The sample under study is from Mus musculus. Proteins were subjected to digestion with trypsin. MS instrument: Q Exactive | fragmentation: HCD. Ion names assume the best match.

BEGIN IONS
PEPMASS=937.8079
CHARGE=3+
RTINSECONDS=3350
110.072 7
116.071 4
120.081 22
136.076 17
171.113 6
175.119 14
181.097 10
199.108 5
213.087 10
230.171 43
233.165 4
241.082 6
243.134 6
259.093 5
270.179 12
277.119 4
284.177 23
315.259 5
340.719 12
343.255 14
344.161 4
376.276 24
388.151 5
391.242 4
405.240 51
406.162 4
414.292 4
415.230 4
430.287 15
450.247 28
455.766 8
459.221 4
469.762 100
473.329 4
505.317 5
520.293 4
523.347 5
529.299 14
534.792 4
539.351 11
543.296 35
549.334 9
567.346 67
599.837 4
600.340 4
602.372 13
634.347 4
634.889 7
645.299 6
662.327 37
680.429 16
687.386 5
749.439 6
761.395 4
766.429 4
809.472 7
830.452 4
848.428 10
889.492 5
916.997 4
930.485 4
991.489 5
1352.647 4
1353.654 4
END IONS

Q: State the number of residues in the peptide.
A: 22 residues.

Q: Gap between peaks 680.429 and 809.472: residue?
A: That is a gap of 129.043, so it matches glutamate (E) (residue mass 129.043).

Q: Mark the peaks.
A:
  175.119 y1+ +R
  450.247 y3+ +FQ
  662.327 y5+ +PD
  761.395 y6+ +V
  848.428 y7+ +S
  991.489 y8+ +E[Methyl]
  1352.647 y11+ +PTY
  343.255 b1+ +[TMT6plex]-L
  430.287 b2+ +S
  567.346 b3+ +H
  284.177 b3++
  680.429 b4+ +I
  340.719 b4++
  809.472 b5+ +E
  405.240 b5++
  469.762 b6++ +E
  543.296 b7++ +F
  599.837 b8++ +I
  645.299 y5-NH3+
  549.334 b3-H2O+
  634.347 b9-H2O++
  315.259 a1+
  539.351 a3+
  171.113 internal PT-CO
  181.097 internal PT-H2O
  199.108 internal PT
  213.087 internal PD
  241.082 internal EE-H2O
  243.134 internal IE
  259.093 internal EE
  277.119 internal EF
  388.151 internal EEF-H2O
  406.162 internal EEF
  110.072 immonium H
  120.081 immonium F
  136.076 immonium Y
  230.171 intact tag
  600.340 b8++ M+1
  1353.654 y11+ M+1

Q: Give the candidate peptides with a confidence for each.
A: [TMT6plex]-LSHIEEFISSSPTYE[Methyl]SVPDFQR
How sure: 0.90
Close rivals: none

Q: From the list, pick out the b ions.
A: b1, b2, b3, b4, b5, b6, b7 and b8.

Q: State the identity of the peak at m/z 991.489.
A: You are looking at y8+ at m/z 991.489, which corresponds to the last 8 residues (ESVPDFQR), charge 1+.

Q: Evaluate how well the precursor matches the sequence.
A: By calculation the m/z is 937.8061, which means an error of +1.9 ppm.

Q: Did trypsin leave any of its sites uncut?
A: Zero.